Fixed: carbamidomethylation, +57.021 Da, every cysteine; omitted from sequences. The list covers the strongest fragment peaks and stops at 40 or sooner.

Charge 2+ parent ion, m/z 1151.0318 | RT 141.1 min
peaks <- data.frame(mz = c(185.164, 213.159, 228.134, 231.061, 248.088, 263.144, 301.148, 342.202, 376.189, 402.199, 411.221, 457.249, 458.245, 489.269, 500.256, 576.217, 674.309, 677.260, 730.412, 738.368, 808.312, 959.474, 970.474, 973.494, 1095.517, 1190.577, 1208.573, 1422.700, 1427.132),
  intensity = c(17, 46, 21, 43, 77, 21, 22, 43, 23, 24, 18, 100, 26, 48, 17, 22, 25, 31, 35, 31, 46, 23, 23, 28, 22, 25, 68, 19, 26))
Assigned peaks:
248.088: y2 +ND
576.217: y6
808.312: y8 +MT
213.159: b2 +IV
342.202: b3 +E
489.269: b4 +F
730.412: b6 +LQ
1208.573: b10
1422.700: b12 +IT
231.061: y2-NH3
1190.577: b10-H2O
185.164: a2
Top candidate: IVEFLQSFDEITAMTGDGVND
Posterior probability: 0.90
Other possibilities: none in contention
Mods: none | Formula: C100H153N23O37S | Calculated mass: 2300.0518 Da | Precursor mass error: -1.2 ppm | Intensity explained: 50% | Backbone bonds with an ion: 9 of 20 | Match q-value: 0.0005 | Peptide ends: one end was not made by the enzyme | Residues whose order the peaks leave open: I1-V2, L5-Q6, S7-E10, I11-T12, M14-T15, G16-V19, N20-D21

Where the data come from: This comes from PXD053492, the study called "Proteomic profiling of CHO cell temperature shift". The analysed material came from Cricetulus griseus. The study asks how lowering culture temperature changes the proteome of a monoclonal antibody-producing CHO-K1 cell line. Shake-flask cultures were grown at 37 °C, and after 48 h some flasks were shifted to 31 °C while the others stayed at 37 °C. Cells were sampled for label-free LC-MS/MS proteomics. Sample conditions: strain: CHO-K1 (monoclonal antibody producing); material: cells; medium: SFM-II; treatment: temperature shift to 31 °C. Proteins were digested with trypsin. Peptides were fragmented with HCD and the spectra were recorded on Orbitrap Eclipse.